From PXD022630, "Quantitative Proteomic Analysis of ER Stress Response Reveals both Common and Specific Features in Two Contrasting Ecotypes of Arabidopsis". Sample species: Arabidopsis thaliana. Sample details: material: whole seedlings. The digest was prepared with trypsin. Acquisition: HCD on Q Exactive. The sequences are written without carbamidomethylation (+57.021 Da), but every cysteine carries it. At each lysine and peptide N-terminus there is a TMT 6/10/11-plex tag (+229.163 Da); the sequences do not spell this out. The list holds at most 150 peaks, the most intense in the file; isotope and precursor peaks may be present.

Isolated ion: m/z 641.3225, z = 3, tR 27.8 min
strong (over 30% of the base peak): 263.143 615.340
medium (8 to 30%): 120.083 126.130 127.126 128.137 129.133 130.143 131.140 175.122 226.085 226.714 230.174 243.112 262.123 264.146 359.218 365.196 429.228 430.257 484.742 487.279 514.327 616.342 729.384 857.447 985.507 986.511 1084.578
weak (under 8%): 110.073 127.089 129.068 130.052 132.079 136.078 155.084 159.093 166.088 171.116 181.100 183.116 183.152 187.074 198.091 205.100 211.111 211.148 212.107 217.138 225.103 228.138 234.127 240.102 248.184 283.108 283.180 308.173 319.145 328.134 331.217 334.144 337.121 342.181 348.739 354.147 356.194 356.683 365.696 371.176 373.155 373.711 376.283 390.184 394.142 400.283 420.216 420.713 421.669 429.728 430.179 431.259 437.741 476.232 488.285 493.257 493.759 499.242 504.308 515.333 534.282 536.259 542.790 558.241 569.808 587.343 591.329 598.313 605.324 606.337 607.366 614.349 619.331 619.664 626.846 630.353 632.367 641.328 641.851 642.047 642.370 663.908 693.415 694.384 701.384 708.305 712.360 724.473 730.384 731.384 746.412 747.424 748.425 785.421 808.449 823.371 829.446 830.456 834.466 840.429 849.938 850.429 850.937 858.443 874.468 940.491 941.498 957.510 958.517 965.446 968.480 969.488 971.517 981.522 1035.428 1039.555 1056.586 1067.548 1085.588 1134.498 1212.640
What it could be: {"EAGQNQQVQNFGEPF": 0.99}
Elemental formula: C81[13C]4H125N22[15N]O28
Monoisotopic mass: 1920.9169 Da
Precursor mass error: +15.0 ppm
Measured neutral mass: 1920.946 Da
Explained peaks:
166.088,y1
263.143,y2
359.218,b1
430.257,b2
487.279,b3
615.340,b4
729.384,b5
857.447,b6
985.507,b7
1084.578,b8
1212.640,b9
598.313,b4-NH3
712.360,b5-NH3
968.480,b7-NH3
1067.548,b8-NH3
587.343,a4
701.384,a5
829.446,a6
957.510,a7
1056.586,a8
641.328,parent^3+
129.068,int. AG
187.074,int. GE
205.100,int. FG
228.138,int. QV
234.127,int. NF-CO
243.112,int. QN
262.123,int. NF
319.145,int. NFG
334.144,int. FGE
342.181,int. VQN
356.194,int. QQV
371.176,int. QNQ
390.184,int. QNF
120.083,immonium F
230.174,intact tag
126.130,reporter
127.126,reporter
128.137,reporter
129.133,reporter
130.143,reporter
131.140,reporter
264.146,y2 13C
431.259,b2 13C
488.285,b3 13C
616.342,b4 13C
730.384,b5 13C
731.384,b5 13C2
830.456,a6 13C
858.443,b6 13C
958.517,a7 13C
969.488,b7-NH3 13C
986.511,b7 13C
1085.588,b8 13C